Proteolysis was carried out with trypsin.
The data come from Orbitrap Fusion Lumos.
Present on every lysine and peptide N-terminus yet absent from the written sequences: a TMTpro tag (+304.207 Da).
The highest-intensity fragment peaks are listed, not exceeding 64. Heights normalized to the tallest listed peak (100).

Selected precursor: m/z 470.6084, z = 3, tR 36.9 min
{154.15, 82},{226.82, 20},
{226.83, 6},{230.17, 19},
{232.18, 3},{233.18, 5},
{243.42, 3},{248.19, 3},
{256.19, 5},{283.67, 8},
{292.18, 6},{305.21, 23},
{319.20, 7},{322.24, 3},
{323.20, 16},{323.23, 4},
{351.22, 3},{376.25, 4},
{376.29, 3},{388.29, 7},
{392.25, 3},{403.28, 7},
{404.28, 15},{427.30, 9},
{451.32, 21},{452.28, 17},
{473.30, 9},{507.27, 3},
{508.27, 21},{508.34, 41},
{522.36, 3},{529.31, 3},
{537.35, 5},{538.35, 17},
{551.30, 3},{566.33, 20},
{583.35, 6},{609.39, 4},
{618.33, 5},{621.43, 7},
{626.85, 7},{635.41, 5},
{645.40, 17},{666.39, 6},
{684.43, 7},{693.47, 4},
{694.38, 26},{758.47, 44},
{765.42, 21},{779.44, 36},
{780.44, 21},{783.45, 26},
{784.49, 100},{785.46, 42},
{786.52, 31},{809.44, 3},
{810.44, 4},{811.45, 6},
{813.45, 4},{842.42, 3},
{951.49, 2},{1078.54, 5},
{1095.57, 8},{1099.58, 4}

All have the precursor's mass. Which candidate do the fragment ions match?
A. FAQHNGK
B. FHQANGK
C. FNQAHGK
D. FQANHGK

C. The b and y ions that match come to 3 for A, 3 for B, 8 for C and 6 for D.

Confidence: secure
Fragment annotation: 451.32 y(1), 508.34 y(2), 645.40 y(3), 323.20 y(3)++, 452.28 b(1), 566.33 b(2), 694.38 b(3), 765.42 b(4), 666.39 a(3), 305.21 tag ion